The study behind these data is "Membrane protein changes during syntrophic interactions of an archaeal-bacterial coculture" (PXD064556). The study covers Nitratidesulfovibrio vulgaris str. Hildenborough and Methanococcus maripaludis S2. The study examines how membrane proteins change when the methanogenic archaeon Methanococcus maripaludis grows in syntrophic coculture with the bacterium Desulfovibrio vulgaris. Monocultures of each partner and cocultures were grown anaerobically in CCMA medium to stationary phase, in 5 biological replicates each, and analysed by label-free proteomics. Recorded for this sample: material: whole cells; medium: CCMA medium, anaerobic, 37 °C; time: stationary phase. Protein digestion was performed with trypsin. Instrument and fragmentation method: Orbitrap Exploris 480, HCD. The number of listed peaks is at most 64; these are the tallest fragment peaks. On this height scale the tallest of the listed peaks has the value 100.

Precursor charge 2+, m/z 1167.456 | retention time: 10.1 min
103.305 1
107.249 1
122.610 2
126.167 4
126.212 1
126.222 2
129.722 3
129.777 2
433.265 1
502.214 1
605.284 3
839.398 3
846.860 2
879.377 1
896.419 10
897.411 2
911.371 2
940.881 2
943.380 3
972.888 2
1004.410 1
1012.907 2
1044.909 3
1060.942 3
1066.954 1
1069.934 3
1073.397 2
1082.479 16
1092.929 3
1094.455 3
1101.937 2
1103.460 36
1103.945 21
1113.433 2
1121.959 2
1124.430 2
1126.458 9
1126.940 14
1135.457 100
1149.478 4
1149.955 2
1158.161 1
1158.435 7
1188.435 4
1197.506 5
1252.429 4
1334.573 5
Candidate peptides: {"GGMGSGM(ox)M(ox)QMHDGEGPHRGQNM": "45%", "GGMGSGM(ox)MQM(ox)HDGEGPHRGQNM": "25%", "GGMGSGMM(ox)QM(ox)HDGEGPHRGQNM": "20%"}
Same sequence; the site is what is uncertain.
Protein: Zinc resistance-associated protein homolog (DVU_3384, Q725P0) | Organism: Nitratidesulfovibrio vulgaris
Labelled peaks under the best match: y5 605.284, y7 839.398, y8 896.419, y10 1082.479, y11 1197.506, y12 1334.573, y17^2+ 972.888, y19^2+ 1044.909, b12 1252.429, b18^2+ 943.380, b21^2+ 1092.929, y17-64^2+ 940.881, y19-64^2+ 1012.907, b11-64 1073.397, b12-64 1188.435, precursor-64^2+ 1135.457, precursor-18^2+ 1158.435